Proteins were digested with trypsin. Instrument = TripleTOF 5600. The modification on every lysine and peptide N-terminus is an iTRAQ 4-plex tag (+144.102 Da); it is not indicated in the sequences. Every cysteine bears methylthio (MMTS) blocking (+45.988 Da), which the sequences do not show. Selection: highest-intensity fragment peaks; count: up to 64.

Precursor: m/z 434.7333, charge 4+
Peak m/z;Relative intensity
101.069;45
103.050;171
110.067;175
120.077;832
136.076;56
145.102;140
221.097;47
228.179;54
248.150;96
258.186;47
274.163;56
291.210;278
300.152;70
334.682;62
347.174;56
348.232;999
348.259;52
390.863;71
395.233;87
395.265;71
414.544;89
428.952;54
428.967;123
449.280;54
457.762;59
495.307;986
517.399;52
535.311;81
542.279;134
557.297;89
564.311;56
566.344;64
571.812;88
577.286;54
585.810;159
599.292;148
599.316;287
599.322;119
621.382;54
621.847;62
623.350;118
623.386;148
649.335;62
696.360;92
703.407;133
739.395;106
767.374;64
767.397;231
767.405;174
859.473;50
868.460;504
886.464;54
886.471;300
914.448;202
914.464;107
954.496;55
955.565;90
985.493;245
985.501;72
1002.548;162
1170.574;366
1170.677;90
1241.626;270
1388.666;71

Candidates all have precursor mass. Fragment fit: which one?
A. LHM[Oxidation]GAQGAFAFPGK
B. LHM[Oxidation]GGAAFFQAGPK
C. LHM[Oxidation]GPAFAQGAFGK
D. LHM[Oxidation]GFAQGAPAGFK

Choice C (LHM[Oxidation]GPAFAQGAFGK). In terms of matched b and y ions, the counts are 6 for A, 4 for B, 14 for C and 8 for D.

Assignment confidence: 99%
Explained peaks:
- Imm-Q, 101.069
- y1, 291.210
- b4^2, 300.152
- y2, 348.232
- y3, 495.307
- b4-64, 535.311
- b3, 542.279
- y4, 566.344
- b10-17^2, 577.286
- b4, 599.316
- b5, 696.360
- b6, 767.397
- parent^2, 868.460
- a7, 886.471
- b7, 914.464
- b8, 985.501
- b10, 1170.574
- b11, 1241.626
- b12, 1388.666